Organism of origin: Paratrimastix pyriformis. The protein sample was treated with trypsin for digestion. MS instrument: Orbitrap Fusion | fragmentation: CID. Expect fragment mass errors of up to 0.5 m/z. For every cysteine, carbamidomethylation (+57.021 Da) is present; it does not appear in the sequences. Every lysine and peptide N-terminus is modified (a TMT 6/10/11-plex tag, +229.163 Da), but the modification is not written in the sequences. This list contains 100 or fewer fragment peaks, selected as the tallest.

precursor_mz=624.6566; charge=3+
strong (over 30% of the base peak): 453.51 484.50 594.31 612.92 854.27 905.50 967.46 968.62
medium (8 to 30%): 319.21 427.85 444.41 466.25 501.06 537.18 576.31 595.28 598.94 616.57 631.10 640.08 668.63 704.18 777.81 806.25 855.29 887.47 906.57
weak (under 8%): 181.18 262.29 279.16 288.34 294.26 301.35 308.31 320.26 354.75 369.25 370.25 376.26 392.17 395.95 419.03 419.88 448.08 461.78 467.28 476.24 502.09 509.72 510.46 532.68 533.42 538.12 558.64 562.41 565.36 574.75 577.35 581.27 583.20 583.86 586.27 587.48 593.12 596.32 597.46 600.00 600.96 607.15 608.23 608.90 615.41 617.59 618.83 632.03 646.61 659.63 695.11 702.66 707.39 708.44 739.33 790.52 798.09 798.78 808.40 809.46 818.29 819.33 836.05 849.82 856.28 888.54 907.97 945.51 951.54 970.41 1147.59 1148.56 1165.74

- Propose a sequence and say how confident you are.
  #1 M[+15.9949]AQYDLPTIGAFGSR (prob. 0.99)

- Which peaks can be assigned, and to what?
  y2 +SR = 262.29 | y3 +G = 319.21 | y4 +F = 466.25 | y5 +A = 537.18 | y6 +G = 594.31 | y7 +I = 707.39 | y8 +T = 808.40 | y9 +P = 905.50 | y9 2+ = 453.51 | y10 2+ +L = 509.72 | b3 +M[+15.9949]AQ = 576.31 | b4 +Y = 739.33 | b5 +D = 854.27 | b5 2+ = 427.85 | b6 +L = 967.46 | b6 2+ = 484.50 | b9 2+ +PTI = 640.08 | b10 2+ +G = 668.63 | b12 2+ +AF = 777.81 | b13 2+ +G = 806.25 | y9-H2O = 887.47 | y9-H2O 2+ = 444.41 | b8-H2O = 1147.59 | b9-H2O 2+ = 631.10 | b11 2+ or y13-H2O 2+ = 704.18 | y4 isotope = 467.28 | y5 isotope = 538.12 | y6 isotope = 595.28 | y7 isotope = 708.44 | y8 isotope = 809.46 | b5 isotope = 855.29 | y9-H2O isotope = 888.54 | y9 isotope = 906.57 | b6 isotope = 968.62

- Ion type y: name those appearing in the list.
  y2, y3, y4, y5, y6, y7, y8, y9 and y10.

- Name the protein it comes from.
  BOS complex subunit NCLN (PAPYR_1996, A0ABQ8UQJ0), residues 27 to 41.

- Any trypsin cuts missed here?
  None present.

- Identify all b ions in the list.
  b3, b4, b5, b6, b9, b10, b12 and b13.